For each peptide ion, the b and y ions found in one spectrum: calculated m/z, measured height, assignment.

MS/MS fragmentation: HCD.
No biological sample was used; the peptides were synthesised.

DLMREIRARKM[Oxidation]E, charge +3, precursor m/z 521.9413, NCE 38
BEGIN PEAKS
- x=668.353 I=13 ann=y10^2
- x=650.329 I=5 ann=y5
- x=645.302 I=74 ann=b5
- x=635.364 I=5 ann=b10^2
- x=571.317 I=21 ann=b9^2
- x=516.260 I=55 ann=b4
- x=460.261 I=61 ann=y7^2
- x=457.747 I=21 ann=b7^2
- x=295.096 I=9 ann=y2
- x=229.118 I=65 ann=b2
- x=148.060 I=100 ann=y1
END PEAKS

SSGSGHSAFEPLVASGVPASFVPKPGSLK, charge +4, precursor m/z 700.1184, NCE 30
BEGIN PEAKS
- x=1256.591 I=1 ann=b13
- x=1227.710 I=27 ann=y12
- x=1157.522 I=15 ann=b12
- x=1130.657 I=2 ann=y11
- x=1059.620 I=5 ann=y10
- x=1044.438 I=1 ann=b11
- x=972.588 I=4 ann=y9
- x=947.385 I=31 ann=b10
- x=926.041 I=2 ann=y19^2
- x=877.514 I=1 ann=y18^2
- x=825.519 I=6 ann=y8
- x=820.972 I=10 ann=y17^2
- x=818.343 I=10 ann=b9
- x=771.438 I=22 ann=y16^2
- x=762.423 I=3 ann=y23^3
- x=735.919 I=20 ann=y15^2
- x=726.451 I=32 ann=y7
- x=707.833 I=1 ann=b15^2
- x=692.403 I=11 ann=y14^2
- x=671.274 I=6 ann=b8
- x=664.318 I=3 ann=b14^2
- x=663.893 I=4 ann=y13^2
- x=629.398 I=1 ann=y6
- x=628.799 I=13 ann=b13^2
- x=617.696 I=8 ann=y19^3
- x=614.358 I=100 ann=y12^2
- x=600.237 I=2 ann=b7
- x=579.265 I=19 ann=b12^2
- x=530.313 I=4 ann=y10^2
- x=522.723 I=46 ann=b11^2
- x=513.205 I=2 ann=b6
- x=501.303 I=11 ann=y5
- x=486.797 I=1 ann=y9^2
- x=474.196 I=5 ann=b10^2
- x=409.908 I=1 ann=y12^3
- x=409.675 I=1 ann=b9^2
- x=363.729 I=2 ann=y7^2
- x=347.229 I=1 ann=y3
- x=319.125 I=1 ann=b4
- x=315.203 I=1 ann=y6^2
- x=260.197 I=1 ann=y2
- x=251.155 I=1 ann=y5^2
- x=175.071 I=3 ann=b2
- x=147.113 I=3 ann=y1
END PEAKS

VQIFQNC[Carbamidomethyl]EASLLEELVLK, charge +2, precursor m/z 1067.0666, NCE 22
BEGIN PEAKS
- x=1905.999 I=18 ann=y16
- x=1792.915 I=61 ann=y15
- x=1645.847 I=56 ann=y14
- x=1517.788 I=75 ann=y13
- x=1403.745 I=49 ann=y12
- x=1243.714 I=31 ann=y11
- x=1114.672 I=39 ann=y10
- x=1090.499 I=10 ann=b9
- x=1043.635 I=34 ann=y9
- x=1019.461 I=6 ann=b8
- x=1017.532 I=6 ann=y17^2
- x=956.603 I=17 ann=y8
- x=953.503 I=55 ann=y16^2
- x=896.961 I=41 ann=y15^2
- x=843.519 I=27 ann=y7
- x=823.427 I=8 ann=y14^2
- x=616.345 I=18 ann=b5
- x=601.392 I=7 ann=y5
- x=488.287 I=22 ann=b4
- x=472.349 I=9 ann=y4
- x=359.265 I=19 ann=y3
- x=341.218 I=75 ann=b3
- x=260.197 I=27 ann=y2
- x=228.134 I=100 ann=b2
END PEAKS

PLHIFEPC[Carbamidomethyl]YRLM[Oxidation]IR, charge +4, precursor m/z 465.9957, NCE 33
BEGIN PEAKS
- x=757.386 I=5 ann=y11^2
- x=737.398 I=5 ann=b6
- x=700.844 I=13 ann=y10^2
- x=627.310 I=17 ann=y9^2
- x=608.355 I=8 ann=b5
- x=562.789 I=100 ann=y8^2
- x=550.946 I=3 ann=y12^3
- x=514.262 I=18 ann=y7^2
- x=461.287 I=28 ann=b4
- x=435.238 I=2 ann=y3
- x=434.247 I=11 ann=y6^2
- x=417.729 I=4 ann=b7^2
- x=375.528 I=29 ann=y8^3
- x=369.203 I=13 ann=b6^2
- x=352.715 I=1 ann=y5^2
- x=348.203 I=50 ann=b3
- x=304.681 I=7 ann=b5^2
- x=288.203 I=2 ann=y2
- x=231.147 I=2 ann=b4^2
- x=211.144 I=7 ann=b2
- x=175.119 I=9 ann=y1
- x=174.605 I=1 ann=b3^2
END PEAKS

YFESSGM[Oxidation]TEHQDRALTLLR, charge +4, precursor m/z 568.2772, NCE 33
BEGIN PEAKS
- x=915.960 I=56 ann=y16^2
- x=872.444 I=30 ann=y15^2
- x=828.928 I=46 ann=y14^2
- x=800.417 I=17 ann=y13^2
- x=726.900 I=100 ann=y12^2
- x=703.013 I=14 ann=y18^3
- x=676.376 I=50 ann=y11^2
- x=653.990 I=22 ann=y17^3
- x=611.854 I=74 ann=y10^2
- x=610.976 I=65 ann=y16^3
- x=581.965 I=57 ann=y15^3
- x=552.954 I=34 ann=y14^3
- x=543.325 I=37 ann=y9^2
- x=533.947 I=14 ann=y13^3
- x=479.296 I=13 ann=y8^2
- x=421.782 I=26 ann=y7^2
- x=311.139 I=44 ann=b2
- x=175.119 I=43 ann=y1
END PEAKS

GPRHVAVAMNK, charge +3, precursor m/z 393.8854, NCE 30
BEGIN PEAKS
- x=919.493 I=2 ann=b9
- x=788.453 I=15 ann=b8
- x=717.415 I=8 ann=b7
- x=633.339 I=24 ann=y6
- x=618.347 I=38 ann=b6
- x=562.302 I=27 ann=y5
- x=547.310 I=25 ann=b5
- x=513.287 I=2 ann=y9^2
- x=463.233 I=38 ann=y4
- x=460.250 I=2 ann=b9^2
- x=448.242 I=100 ann=b4
- x=394.730 I=35 ann=b8^2
- x=392.196 I=27 ann=y3
- x=359.211 I=37 ann=b7^2
- x=311.183 I=23 ann=b3
- x=309.677 I=68 ann=b6^2
- x=274.159 I=43 ann=b5^2
- x=261.156 I=38 ann=y2
- x=224.624 I=19 ann=b4^2
- x=147.113 I=19 ann=y1
END PEAKS